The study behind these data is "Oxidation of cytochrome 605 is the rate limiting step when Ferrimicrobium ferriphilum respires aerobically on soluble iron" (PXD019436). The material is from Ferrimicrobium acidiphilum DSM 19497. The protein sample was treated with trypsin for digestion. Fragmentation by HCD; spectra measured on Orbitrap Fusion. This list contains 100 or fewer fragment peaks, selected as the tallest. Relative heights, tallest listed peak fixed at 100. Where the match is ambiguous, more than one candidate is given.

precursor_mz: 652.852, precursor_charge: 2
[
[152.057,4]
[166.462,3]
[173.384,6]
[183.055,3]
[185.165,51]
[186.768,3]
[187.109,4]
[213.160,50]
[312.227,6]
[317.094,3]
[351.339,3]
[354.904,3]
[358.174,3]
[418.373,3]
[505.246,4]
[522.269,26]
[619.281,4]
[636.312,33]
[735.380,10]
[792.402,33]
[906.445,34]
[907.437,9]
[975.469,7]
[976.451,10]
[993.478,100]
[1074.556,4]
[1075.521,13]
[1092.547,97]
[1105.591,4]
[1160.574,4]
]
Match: VIVSNGVNPSYR
Est. probability: 99%
PTMs: none; Share of listed intensity explained: 91%; Cleavages seen: 7 of 11; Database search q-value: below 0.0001; From protein: Putative glycine dehydrogenase (Decarboxylating) subunit 1 (gcvPA, A0A0D8FYA5); Neutral mass: 1303.689 Da; Stretches of unproven order: V1-I2, P9-R12
Explained peaks: a_2 = 185.165 | VS internal = 187.109 | b_2 = 213.160 | b_3 = 312.227 | VSNG internal = 358.174 | y_4-NH3 = 505.246 | y_4 = 522.269 | y_5-NH3 = 619.281 | y_5 = 636.312 | y_6 = 735.380 | y_7 = 792.402 | y_8 = 906.445 | y_9-H2O = 975.469 | y_9-NH3 = 976.451 | y_9 = 993.478 | y_10-NH3 = 1075.521 | y_10 = 1092.547